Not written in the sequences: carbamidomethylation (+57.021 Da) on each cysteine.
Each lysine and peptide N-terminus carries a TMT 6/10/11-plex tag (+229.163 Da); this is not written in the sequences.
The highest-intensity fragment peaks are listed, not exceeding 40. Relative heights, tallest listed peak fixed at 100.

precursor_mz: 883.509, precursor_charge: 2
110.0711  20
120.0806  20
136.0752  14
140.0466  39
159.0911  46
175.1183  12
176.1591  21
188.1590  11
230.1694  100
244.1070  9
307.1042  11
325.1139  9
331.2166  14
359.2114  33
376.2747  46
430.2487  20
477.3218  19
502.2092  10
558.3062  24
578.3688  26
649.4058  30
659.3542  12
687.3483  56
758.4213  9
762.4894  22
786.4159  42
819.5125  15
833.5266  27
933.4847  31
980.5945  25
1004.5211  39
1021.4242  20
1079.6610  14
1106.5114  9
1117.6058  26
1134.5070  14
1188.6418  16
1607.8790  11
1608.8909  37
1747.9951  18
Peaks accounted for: 120.0806: immonium F, 230.1694: whole tag, 331.2166: a1, 359.2114: b1, 376.2747: y1, 430.2487: b2, 477.3218: y2, 558.3062: b3, 578.3688: y3, 649.4058: y4, 659.3542: a4, 687.3483: b4, 758.4213: a5, 762.4894: y5, 786.4159: b5, 833.5266: y6, 933.4847: b6, 980.5945: y7, 1004.5211: b7, 1079.6610: y8, 1117.6058: b8, 1188.6418: b9
Best candidate: EAQEVFALATTK
Certainty: 99%
Also possible: none
PTMs: only the fixed ones
Elemental formula: C74[13C]8H134N16[15N]2O24
Calculated mass: 1765.0027 Da
Share of listed intensity explained: 67%
Bond coverage: 11 of 11
Protein match: Trans-1,2-dihydrobenzene-1,2-diol dehydrogenase (NEMVEDRAFT_v1g172894, A7SPL2)
Position in protein: 107-118
Precursor neutral mass: 1765.003 Da

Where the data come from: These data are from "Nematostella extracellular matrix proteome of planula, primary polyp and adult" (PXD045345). The sample material stems from Nematostella vectensis. Mesoglea decellularized with N-lauryl-sarcosinate and water washes; proteins solubilized in 1 M DTT at 90 °C, TCA precipitated, SP3 trypsin digestion, TMT10plex labelling pooled as TMT9plex, offline high pH RP fractionation, LC-MS/MS on Q Exactive. Sample details: material: decellularized mesoglea (extracellular matrix). Proteolysis was carried out with trypsin. Acquired on Q Exactive.